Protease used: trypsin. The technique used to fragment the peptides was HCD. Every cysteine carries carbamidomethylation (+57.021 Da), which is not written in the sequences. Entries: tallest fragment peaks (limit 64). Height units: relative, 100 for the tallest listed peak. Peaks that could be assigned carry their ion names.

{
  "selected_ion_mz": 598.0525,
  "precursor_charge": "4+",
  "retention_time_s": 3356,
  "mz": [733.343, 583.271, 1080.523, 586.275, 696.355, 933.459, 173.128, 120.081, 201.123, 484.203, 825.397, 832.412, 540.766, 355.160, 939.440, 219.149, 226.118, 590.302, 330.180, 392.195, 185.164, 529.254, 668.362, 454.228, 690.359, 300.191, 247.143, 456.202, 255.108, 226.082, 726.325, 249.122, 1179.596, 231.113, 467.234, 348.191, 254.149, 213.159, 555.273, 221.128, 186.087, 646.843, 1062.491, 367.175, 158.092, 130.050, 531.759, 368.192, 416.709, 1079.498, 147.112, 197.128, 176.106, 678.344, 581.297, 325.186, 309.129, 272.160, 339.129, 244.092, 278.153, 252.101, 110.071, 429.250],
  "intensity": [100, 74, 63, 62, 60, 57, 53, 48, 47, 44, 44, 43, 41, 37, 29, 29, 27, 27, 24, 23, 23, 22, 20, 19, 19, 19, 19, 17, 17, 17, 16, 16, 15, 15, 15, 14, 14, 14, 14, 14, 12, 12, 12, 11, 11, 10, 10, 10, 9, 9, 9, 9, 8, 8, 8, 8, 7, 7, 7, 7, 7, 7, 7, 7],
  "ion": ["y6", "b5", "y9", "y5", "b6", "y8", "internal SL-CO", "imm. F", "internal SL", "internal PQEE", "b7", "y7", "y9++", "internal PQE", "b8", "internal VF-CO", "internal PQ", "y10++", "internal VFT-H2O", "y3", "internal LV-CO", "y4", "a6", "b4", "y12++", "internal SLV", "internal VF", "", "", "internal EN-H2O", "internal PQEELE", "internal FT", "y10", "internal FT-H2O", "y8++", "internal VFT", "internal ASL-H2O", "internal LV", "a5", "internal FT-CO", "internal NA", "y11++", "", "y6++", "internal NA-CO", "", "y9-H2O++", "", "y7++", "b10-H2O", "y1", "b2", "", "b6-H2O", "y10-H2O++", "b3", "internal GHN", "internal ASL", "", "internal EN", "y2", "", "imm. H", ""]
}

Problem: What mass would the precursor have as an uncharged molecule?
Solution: 2388.181 Da = 4 × (m/z − 1.00728).

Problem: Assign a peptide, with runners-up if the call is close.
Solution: VPQEELENASLVFTVFGHNMK
Probability correct: 95%
Alternative assignments: none

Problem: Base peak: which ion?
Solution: m/z 733.343 = y6; the last 6 residues (FGHNMK), charge 1+.

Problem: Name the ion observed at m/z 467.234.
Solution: For m/z 467.234, the assignment is y8++: the last 8 residues (TVFGHNMK), charge 2+.